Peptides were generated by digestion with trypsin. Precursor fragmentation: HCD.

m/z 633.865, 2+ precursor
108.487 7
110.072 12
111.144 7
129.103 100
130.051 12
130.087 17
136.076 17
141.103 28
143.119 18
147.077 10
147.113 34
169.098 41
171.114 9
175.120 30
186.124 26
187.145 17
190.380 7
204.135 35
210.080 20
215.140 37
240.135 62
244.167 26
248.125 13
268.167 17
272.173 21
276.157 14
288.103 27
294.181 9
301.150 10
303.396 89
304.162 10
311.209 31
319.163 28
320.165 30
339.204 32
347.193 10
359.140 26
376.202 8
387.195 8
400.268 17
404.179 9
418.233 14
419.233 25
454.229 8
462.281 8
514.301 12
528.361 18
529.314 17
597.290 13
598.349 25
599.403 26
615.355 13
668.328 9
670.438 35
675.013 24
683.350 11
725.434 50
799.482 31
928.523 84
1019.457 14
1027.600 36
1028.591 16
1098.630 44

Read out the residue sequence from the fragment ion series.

Precursor m/z 633.865 at 2+ works out to 1265.715 Da neutral mass.

y ladder, starting at 19.018 for water plus a proton, read from the C-terminus:
y1 175.120: +156.102 = R
y2 272.173: +97.053 = P
y3 400.268: +128.095 = K
y4 528.361: +128.093 = K
y5 599.403: +71.042 = A
y6 670.438: +71.035 = A
y7 799.482: +129.044 = E
y8 928.523: +129.041 = E
y9 1027.600: +99.077 = V
y10 1098.630: +71.030 = A
MH+ minus the last y ion: 168.09 = a gap that fits A + P (order open)

b ladder (N-terminus first), start = proton (1.007):
b2 169.098: +168.091 = a gap that fits A + P (order open)
b3 240.135: +71.037 = A
b4 339.204: +99.069 = V
b6 597.290: +258.086 = perhaps E + E
b7 668.328: +71.038 = A

These singly charged ions give only part of the sequence: [168.091]AVEEAAKKPR.

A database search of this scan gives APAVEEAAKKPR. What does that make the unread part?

- AP: calculated 168.090, observed 168.091
Whole peptide: calculated 1265.709 Da, measured 1265.715.

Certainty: almost certain, 99%
Ions assigned: 928.523 [y8]; 240.135 [b3]; 1098.630 [y10]; 169.098 [b2]; 1027.600 [y9]; 670.438 [y6]; 339.204 [b4]; 799.482 [y7]; 311.209 [a4]; 175.120 [y1]; 141.103 [a2]; 599.403 [y5]; 598.349 [y11++]; 272.173 [y2]; 528.361 [y4]; 268.167 [internal PAV]; 400.268 [y3]; 597.290 [b6]; 514.301 [y9++]; 668.328 [b7]